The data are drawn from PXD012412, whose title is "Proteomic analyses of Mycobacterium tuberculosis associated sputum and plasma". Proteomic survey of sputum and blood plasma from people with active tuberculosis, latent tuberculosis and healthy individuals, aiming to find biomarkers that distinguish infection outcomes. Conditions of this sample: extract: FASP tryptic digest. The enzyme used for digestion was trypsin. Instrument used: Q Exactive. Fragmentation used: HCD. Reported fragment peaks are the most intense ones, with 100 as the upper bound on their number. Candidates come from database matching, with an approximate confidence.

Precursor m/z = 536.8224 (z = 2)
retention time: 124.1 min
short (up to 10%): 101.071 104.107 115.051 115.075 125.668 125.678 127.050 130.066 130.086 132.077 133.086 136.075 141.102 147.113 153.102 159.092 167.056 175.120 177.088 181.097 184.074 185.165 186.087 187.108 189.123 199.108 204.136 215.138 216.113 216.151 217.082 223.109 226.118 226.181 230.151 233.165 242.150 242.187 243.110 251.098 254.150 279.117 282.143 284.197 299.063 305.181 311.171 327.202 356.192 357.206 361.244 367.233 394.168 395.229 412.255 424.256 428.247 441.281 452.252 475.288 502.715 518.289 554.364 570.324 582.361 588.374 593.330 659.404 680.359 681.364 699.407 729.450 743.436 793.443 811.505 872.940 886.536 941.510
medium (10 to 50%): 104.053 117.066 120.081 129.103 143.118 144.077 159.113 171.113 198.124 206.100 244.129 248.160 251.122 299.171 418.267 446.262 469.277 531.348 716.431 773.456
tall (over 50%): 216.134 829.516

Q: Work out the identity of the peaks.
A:
m/z 147.113: y1 +K
m/z 248.160: y2 +T
m/z 361.244: y3 +L
m/z 659.404: y6 +LNA
m/z 716.431: y7 +G
m/z 829.516: y8 +L
m/z 244.129: b3 +ATA
m/z 129.103: y1-18
m/z 130.086: y1-17
m/z 230.151: y2-18
m/z 699.407: y7-17
m/z 811.505: y8-18
m/z 226.118: b3-18
m/z 216.134: a3
m/z 242.150: int. ALG
m/z 284.197: int. LGL
m/z 299.171: int. LNA
m/z 356.192: int. GLNA
m/z 412.255: int. LNAL

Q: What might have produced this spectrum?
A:
#1 ATALGLNALTK (prob. 0.98)

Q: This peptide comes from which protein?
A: Sideroflexin-1 (SFXN1, Q9H9B4, Homo sapiens), residues 160 to 170.

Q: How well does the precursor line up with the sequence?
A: m/z calculated: 536.8217. Resulting error: +1.3 ppm.

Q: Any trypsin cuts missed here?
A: Zero.